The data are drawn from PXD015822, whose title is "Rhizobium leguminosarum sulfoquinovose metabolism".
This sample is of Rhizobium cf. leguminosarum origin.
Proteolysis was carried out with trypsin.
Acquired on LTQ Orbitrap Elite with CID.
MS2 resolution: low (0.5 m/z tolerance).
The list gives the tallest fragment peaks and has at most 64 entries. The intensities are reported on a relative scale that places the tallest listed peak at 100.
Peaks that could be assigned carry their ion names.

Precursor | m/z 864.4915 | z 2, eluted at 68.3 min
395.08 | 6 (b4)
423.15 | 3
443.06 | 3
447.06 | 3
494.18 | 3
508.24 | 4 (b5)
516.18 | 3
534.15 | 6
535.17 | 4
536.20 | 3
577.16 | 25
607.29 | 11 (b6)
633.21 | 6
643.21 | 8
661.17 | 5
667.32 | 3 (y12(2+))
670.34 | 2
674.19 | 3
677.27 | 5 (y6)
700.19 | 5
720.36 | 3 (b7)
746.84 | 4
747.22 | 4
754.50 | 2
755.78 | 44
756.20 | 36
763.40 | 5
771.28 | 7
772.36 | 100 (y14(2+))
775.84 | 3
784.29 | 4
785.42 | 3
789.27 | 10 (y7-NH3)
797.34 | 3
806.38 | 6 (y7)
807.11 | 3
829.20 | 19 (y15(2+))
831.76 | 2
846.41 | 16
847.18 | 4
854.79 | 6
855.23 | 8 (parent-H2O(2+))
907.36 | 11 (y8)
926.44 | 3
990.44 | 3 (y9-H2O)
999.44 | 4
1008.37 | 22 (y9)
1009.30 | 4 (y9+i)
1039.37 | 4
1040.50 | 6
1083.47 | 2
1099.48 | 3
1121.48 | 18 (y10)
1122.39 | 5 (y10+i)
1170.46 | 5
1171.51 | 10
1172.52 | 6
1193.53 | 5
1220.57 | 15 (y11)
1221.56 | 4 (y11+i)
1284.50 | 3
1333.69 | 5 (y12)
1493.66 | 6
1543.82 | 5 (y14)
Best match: AIPILVLTTESDAEKK [near certain]
Modified residues: none | Calculated mass: 1726.9717 Da | Intensity explained: 48% | Observed mass: 1726.968 Da